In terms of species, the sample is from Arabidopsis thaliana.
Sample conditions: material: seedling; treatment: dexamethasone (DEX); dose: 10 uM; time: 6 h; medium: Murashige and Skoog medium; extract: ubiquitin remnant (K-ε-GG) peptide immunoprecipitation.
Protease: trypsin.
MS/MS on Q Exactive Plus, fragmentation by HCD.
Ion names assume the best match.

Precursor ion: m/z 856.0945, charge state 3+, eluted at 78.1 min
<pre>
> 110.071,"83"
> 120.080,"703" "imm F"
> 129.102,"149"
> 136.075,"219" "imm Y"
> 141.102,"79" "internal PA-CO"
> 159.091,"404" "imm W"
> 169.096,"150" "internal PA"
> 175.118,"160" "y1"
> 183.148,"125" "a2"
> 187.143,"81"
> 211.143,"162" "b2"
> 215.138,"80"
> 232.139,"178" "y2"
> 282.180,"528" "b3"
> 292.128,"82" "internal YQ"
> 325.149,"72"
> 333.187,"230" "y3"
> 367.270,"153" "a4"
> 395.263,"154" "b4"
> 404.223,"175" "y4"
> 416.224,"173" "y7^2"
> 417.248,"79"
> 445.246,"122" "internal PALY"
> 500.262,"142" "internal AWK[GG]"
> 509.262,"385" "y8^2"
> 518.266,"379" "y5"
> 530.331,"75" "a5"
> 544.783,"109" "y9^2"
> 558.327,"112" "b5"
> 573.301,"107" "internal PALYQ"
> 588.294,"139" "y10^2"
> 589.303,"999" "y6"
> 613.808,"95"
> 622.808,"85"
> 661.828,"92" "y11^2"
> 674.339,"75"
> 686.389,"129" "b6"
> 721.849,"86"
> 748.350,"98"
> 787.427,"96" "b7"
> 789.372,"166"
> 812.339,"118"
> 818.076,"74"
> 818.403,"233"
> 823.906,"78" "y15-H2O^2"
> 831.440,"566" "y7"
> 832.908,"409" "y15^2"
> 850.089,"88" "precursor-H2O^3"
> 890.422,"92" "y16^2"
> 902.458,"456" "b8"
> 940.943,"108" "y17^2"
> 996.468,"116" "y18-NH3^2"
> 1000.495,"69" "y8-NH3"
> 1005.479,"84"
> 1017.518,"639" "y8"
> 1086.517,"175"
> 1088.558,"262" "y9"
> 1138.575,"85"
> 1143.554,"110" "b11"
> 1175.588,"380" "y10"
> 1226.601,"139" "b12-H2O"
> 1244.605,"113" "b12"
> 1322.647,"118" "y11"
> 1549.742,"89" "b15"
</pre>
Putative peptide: IPALYQTDPSGTFSAWK[GG]ANATGR
Confidence: secure
Molecular formula: C114H172N32O36
Theoretical neutral mass: 2565.2612 Da
Error: +0.2 ppm
Source protein: Proteasome subunit alpha type-7-A (PAD1, P30186)
Residues: 143-165
Measured neutral mass: 2565.262 Da
Residues whose order the peaks leave open: I1-P2, P9-G11